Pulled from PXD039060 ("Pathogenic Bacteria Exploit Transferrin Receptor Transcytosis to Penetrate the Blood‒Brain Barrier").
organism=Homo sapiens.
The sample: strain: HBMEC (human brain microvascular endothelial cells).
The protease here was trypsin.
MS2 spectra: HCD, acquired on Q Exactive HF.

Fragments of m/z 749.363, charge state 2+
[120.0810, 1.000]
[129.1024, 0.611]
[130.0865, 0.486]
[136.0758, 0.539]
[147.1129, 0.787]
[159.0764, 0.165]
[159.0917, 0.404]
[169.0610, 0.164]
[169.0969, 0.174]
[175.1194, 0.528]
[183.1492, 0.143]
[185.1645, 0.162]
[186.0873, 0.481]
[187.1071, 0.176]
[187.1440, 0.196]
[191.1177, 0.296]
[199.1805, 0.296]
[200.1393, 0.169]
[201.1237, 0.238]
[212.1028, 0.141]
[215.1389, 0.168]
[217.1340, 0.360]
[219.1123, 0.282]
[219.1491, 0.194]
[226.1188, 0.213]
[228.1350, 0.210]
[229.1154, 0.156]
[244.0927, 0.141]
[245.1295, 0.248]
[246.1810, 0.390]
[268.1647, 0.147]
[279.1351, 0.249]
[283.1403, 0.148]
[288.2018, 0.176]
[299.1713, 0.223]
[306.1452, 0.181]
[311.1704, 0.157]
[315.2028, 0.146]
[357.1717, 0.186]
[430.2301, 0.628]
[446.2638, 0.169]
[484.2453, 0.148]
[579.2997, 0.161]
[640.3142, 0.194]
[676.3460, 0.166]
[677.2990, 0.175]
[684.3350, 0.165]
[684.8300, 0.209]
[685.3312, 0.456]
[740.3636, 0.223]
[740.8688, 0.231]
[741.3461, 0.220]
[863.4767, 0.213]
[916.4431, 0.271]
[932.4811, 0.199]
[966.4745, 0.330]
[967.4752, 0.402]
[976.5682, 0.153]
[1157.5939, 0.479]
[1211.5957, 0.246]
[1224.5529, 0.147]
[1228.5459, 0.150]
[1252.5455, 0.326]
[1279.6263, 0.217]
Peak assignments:
147.1129	y1
246.1810	y2
484.2453	y4
916.4431	y8
1279.6263	y11
640.3142	y11(2+)
219.1123	b2
306.1452	b3
1252.5455	b11
129.1024	y1-H2O
130.0865	y1-NH3
191.1177	a2
1224.5529	a11
740.3636	precursor-H2O(2+)
120.0810	immonium F
136.0758	immonium Y
740.8688	precursor-H2O(2+) iso1
Top hit: FASYLTFSPSEVK + a sodium ion in place of a proton (+21.982 Da) (site open)
Reliability: 90%
Other contenders: none
From protein: Delta-1-pyrroline-5-carboxylate synthase (ALDH18A1, P54886); Neutral mass: 1496.711 Da